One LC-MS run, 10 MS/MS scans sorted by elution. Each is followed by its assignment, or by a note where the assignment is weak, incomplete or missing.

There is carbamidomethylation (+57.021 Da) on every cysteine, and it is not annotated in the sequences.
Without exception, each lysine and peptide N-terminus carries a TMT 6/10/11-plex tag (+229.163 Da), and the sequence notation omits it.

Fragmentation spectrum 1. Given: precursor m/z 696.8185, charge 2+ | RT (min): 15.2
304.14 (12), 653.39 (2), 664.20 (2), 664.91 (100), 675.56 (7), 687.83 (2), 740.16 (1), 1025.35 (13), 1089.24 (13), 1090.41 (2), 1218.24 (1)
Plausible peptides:
* M(+15.99)AYEYADER: 90%
Mods: oxidation on M1 | Error: -0.4 ppm | Protein match: Small ribosomal subunit protein uS14m (MRPS14, O60783) | Precursor neutral mass: 1391.622 Da
Interpreted peaks: 304.14 [y2], 653.39 [y5], 740.16 [b4], 1089.24 [b7], 1090.41 [b7 M+1], 1218.24 [b8]

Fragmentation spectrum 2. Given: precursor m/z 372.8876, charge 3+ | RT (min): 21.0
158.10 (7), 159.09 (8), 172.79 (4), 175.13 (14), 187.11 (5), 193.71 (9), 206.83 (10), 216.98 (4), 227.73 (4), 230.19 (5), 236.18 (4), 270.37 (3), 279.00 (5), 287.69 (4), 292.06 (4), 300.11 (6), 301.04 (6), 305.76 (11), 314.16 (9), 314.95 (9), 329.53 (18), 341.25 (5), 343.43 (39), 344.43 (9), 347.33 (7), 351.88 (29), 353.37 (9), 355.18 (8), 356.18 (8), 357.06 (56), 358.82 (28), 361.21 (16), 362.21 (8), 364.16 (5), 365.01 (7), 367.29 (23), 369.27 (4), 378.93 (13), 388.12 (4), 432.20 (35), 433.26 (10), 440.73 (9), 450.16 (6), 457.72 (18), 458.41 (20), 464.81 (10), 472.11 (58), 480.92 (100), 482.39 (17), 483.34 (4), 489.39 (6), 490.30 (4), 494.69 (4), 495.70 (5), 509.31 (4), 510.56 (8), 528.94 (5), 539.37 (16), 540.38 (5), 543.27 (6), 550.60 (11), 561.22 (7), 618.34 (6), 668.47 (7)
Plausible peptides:
* RLGEAWR: 99%
Mods: only the fixed ones | Error: +0.6 ppm | Protein match: Nestin (NES, P48681) | Precursor neutral mass: 1115.641 Da
Interpreted peaks: 159.09 [immonium W], 175.13 [y1], 193.71 [b1 2+], 343.43 [b4 2+], 361.21 [y2], 367.29 [p-H2O 3+], 378.93 [b5 2+], 432.20 [y3], 433.26 [y3 M+1], 472.11 [b6 2+], 482.39 [b2-NH3], 483.34 [b2-NH3 M+1], 539.37 [b3-NH3], 540.38 [b3-NH3 M+1], 561.22 [y4], 618.34 [y5]

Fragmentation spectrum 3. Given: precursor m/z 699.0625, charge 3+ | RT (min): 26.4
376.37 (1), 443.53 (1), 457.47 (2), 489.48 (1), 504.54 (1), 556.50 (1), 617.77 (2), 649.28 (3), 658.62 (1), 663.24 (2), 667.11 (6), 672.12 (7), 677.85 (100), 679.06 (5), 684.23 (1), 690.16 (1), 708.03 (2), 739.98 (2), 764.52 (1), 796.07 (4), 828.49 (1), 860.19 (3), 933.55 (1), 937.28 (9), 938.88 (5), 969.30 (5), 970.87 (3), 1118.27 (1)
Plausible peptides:
* M(+15.99)ENKPTSSELQK: 65%
* MQQYVTDVRQLQK: 5%
More than one peptide fits the precursor and some of the fragments.
Precursor neutral mass: 2094.166 Da
Interpreted peaks (first sequence): 617.77 [y3], 860.19 [y11 2+]

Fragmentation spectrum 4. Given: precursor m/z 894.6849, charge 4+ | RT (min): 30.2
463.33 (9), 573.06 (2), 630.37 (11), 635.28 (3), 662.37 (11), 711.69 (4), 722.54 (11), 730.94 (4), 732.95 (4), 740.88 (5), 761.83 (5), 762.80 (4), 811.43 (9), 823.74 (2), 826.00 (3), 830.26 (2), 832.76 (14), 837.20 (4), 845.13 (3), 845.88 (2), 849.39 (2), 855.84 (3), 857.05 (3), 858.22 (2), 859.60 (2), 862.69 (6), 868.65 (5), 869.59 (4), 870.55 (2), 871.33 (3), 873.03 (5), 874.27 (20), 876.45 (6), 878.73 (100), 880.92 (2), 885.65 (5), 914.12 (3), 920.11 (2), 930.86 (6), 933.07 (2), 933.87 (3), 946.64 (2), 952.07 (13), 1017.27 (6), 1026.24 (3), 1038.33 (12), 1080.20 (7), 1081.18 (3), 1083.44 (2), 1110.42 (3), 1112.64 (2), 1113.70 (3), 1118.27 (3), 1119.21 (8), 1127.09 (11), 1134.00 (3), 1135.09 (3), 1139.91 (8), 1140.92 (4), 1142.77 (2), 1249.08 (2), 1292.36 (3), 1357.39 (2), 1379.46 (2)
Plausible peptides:
* KM(+15.99)ESEEDSNWEKSPDNEDSGDSK: 99%
Mods: oxidation on M2 | Error: +2.1 ppm | Protein match: Golgi phosphoprotein 3-like (GOLPH3L, Q9H4A5) | Precursor neutral mass: 3574.710 Da
Interpreted peaks: 463.33 [y2], 635.28 [y4], 662.37 [b7 2+], 722.54 [y5], 832.76 [b15 3+], 1127.09 [y16 2+]

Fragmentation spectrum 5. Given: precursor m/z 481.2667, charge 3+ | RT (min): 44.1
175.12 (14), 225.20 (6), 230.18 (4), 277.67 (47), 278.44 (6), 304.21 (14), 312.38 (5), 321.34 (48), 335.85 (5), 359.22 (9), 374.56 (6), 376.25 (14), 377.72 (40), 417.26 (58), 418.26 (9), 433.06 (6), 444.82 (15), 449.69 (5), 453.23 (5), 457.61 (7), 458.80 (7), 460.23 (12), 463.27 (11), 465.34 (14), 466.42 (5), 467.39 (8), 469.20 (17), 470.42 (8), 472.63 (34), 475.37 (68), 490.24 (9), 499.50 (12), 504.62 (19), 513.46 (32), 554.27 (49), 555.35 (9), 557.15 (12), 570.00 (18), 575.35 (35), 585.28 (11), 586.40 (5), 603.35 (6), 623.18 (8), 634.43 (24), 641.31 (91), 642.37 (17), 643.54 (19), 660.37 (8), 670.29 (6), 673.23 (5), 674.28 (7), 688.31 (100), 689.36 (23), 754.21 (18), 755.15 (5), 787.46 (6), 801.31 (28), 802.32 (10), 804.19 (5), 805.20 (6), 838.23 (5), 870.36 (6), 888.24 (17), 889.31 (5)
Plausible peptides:
* EESLLSHIER: 99%
Mods: only the fixed ones | Error: +0.5 ppm | Protein match: Zinc finger protein 516 (ZNF516, Q92618) | Precursor neutral mass: 1440.778 Da
Interpreted peaks: 175.12 [y1], 277.67 [y4 2+], 304.21 [y2], 321.34 [y5 2+], 359.22 [b1], 377.72 [y6 2+], 417.26 [y3], 418.26 [y3 M+1], 444.82 [b6 2+], 460.23 [a2], 475.37 [p-H2O 3+], 513.46 [b7 2+], 554.27 [y4], 555.35 [y4 M+1], 570.00 [b8 2+], 575.35 [b3], 634.43 [b9 2+], 641.31 [y5], 642.37 [y5 M+1], 660.37 [a4], 670.29 [b4-H2O], 688.31 [b4], 689.36 [b4 M+1], 754.21 [y6], 755.15 [y6 M+1], 801.31 [b5], 802.32 [b5 M+1]

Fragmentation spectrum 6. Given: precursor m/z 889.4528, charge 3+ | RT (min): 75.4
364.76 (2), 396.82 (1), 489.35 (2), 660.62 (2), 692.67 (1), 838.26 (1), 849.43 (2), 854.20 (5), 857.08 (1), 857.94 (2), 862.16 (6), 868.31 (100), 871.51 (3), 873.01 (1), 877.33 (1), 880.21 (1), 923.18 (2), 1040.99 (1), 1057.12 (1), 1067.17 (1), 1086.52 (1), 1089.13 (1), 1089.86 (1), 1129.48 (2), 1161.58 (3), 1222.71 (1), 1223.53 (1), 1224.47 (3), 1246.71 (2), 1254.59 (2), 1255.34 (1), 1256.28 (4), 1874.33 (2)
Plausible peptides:
* DSGPPPSTVSEAEFEDIM(+15.99)KR: 90%
Mods: oxidation on M18 | Error: +2.1 ppm | Protein match: Cleavage and polyadenylation specificity factor subunit 7 (CPSF7, Q8N684) | Precursor neutral mass: 2665.337 Da
Interpreted peaks: 871.51 [b15-H2O 2+], 1161.58 [y19 2+], 1246.71 [b19 2+]

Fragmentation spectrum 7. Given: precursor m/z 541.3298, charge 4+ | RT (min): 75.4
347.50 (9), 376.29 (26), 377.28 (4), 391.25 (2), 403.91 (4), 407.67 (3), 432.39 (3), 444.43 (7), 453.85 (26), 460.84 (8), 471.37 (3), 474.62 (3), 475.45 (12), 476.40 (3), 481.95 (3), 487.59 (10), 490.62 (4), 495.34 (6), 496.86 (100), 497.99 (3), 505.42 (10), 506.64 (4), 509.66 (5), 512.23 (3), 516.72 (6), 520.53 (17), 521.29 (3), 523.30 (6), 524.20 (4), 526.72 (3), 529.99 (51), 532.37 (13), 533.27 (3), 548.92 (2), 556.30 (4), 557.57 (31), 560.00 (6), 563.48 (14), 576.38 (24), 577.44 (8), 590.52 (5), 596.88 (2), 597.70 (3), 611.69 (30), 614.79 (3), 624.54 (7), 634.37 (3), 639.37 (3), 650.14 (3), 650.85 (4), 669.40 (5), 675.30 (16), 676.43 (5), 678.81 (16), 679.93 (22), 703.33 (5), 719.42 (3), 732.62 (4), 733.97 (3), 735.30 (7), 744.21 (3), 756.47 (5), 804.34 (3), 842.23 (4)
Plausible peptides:
* KNIFPYHEVTVK: 98%
Mods: only the fixed ones | Error: +1.5 ppm | Protein match: Glycogen debranching enzyme (AGL, P35573) | Precursor neutral mass: 2161.290 Da
Interpreted peaks: 376.29 [y1], 377.28 [y1 M+1], 453.85 [b7 3+], 475.45 [y2], 476.40 [y2 M+1], 496.86 [b8 3+], 529.99 [b5 2+ or b9 3+], 563.48 [b10 3+], 576.38 [y3], 577.44 [y3 M+1], 611.69 [b6 2+], 675.30 [y4 or y9 2+], 679.93 [b7 2+]

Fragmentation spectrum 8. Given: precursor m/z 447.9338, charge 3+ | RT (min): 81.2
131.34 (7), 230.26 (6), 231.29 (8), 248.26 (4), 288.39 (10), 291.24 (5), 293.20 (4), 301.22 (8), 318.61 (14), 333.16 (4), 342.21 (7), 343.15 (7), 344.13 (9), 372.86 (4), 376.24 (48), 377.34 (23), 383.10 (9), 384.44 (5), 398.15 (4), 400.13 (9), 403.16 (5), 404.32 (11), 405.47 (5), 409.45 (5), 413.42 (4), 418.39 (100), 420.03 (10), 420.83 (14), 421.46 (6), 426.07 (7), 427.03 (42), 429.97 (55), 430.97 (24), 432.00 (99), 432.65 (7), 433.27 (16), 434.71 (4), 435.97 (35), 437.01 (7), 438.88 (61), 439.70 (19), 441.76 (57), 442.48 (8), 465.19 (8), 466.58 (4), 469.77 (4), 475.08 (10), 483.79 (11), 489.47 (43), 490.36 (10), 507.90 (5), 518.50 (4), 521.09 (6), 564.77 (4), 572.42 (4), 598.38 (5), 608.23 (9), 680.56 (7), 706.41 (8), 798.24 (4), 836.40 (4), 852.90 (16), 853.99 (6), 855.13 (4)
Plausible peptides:
* FLSEM(+15.99)LK: 99%
Mods: oxidation on M5 | Error: +1.2 ppm | Protein match: Desmoplakin (DSP, P15924) | Precursor neutral mass: 1340.780 Da
Interpreted peaks: 376.24 [y1], 427.03 [y5 2+], 475.08 [b6-H2O 2+ or y6-NH3 2+], 489.47 [y2], 706.41 [b4]

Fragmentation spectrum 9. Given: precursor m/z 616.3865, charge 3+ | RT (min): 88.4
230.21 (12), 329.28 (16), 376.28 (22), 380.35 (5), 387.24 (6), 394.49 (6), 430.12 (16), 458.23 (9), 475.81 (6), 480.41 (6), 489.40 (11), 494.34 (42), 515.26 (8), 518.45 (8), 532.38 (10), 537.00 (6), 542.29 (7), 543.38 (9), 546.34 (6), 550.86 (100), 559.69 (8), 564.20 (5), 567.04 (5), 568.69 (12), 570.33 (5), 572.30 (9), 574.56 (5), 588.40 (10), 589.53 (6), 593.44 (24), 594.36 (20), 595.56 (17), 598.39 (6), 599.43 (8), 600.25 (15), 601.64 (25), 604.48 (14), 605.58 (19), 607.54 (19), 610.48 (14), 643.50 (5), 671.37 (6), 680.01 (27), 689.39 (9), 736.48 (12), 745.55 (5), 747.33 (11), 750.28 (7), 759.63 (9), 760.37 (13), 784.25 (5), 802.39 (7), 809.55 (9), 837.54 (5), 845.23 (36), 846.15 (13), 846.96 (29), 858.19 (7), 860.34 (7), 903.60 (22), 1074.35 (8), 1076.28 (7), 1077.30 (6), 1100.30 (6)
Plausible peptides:
* SKLAEIEEIK: 98%
Mods: only the fixed ones | Error: -0.4 ppm | Protein match: Early endosome antigen 1 (EEA1, Q15075) | Precursor neutral mass: 1846.138 Da
Interpreted peaks: 376.28 [y1], 394.49 [b3 2+], 430.12 [b4 2+], 489.40 [y2], 494.34 [b5 2+], 550.86 [b6 2+], 610.48 [p-H2O 3+], 680.01 [b8 2+], 736.48 [b9 2+], 747.33 [y4], 759.63 [a3], 860.34 [y5]

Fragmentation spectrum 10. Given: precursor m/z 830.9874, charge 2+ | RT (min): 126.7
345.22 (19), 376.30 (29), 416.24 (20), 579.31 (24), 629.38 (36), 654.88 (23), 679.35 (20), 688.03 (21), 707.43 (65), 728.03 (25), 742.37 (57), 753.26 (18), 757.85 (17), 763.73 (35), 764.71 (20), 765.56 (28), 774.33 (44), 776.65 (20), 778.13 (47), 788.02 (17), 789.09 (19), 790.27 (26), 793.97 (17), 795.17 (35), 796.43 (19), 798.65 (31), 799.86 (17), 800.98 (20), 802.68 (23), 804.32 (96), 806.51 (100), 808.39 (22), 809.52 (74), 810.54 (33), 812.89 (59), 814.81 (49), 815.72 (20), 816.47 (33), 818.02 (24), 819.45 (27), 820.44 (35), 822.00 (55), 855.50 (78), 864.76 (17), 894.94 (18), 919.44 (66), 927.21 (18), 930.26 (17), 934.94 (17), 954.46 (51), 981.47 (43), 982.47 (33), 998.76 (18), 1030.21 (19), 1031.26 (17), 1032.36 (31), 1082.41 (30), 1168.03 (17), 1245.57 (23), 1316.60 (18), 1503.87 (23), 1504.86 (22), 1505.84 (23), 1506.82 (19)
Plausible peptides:
* DNSYPLVLGPK: 40%
* DNSYPLLVGPK: 5%
The peaks leave doubt about the order of one residue pair.
Precursor neutral mass: 1659.960 Da
Interpreted peaks (first sequence): 345.22 [b1], 376.30 [y1], 742.37 [y5], 806.51 [b5], 822.00 [p-H2O 2+], 855.50 [y6], 919.44 [b6], 1316.60 [y10]

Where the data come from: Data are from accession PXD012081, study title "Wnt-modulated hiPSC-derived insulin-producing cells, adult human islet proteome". Sample source (organism): Homo sapiens. The sample: run type: fraction series; material: hiPSC-derived pancreatic endocrine cells and adult pancreatic islets (mixed in TMT pool); extract: basic pH reversed-phase peptide fraction. Protease: trypsin. The spectra come from Orbitrap Fusion, and fragmentation was by CID. Fragment masses are of low resolution, good to about 0.5 m/z.